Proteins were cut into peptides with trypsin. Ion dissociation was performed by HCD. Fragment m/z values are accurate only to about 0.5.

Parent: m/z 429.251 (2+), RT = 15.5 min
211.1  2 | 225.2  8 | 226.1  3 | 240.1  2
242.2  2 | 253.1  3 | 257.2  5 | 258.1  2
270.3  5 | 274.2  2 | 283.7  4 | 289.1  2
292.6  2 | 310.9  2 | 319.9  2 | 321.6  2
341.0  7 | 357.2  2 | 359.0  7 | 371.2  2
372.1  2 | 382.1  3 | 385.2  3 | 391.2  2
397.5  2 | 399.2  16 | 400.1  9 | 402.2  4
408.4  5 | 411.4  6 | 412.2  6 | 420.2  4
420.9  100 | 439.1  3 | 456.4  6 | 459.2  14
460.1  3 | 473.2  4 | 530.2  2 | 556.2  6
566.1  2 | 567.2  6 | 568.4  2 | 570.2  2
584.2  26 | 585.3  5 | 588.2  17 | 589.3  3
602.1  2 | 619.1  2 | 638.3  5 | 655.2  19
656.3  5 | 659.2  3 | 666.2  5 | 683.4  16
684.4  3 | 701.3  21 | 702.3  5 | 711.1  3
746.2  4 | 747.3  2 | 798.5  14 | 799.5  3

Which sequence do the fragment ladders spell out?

The precursor at m/z 429.251 with charge 2+ has a neutral mass of 856.487 Da.

y series (read from the C-terminus; start 19.018, water plus a proton):
y2 274.2: +255.2 = a mass that would fit R + V
y3 402.2: +128.0 = K/Q
y4 459.2: +57.0 = G
y5 588.2: +129.0 = E
y6 701.3: +113.1 = L/I
From the last y ion to the whole peptide (MH+): 156.2 = R

The b ions, taken from the N-terminus, build up from a proton (1.007):
b2 270.3: +269.3 = a mass that would fit L/I + R
b3 399.2: +128.9 = E
b5 584.2: +185.0 = a mass that would fit A + N, or G + K/Q
b6 683.4: +99.2 = V
How far from the last b ion to MH+ minus water? 156.1 = R

Peptide matched to the spectrum: RIEGQVR, computed mass 856.488 Da. Caveat: nothing in these steps tells L from I or K from Q.

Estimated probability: 0.99
Matched peaks: {"a2": 242.2, "b2-NH3": 253.1, "y2-NH3": 257.2, "b2": 270.3, "y2": 274.2, "a3": 371.2, "b3-NH3": 382.1, "y3-NH3": 385.2, "b3": 399.2, "y3": 402.2, "y4": 459.2, "y4 isotope": 460.1, "b5-NH3": 567.2, "b5-NH3 isotope": 568.4, "b5": 584.2, "b5 isotope": 585.3, "y5": 588.2, "y5 isotope": 589.3, "a6": 655.2, "b6-NH3": 666.2, "b6": 683.4, "y6": 701.3, "y6 isotope": 702.3}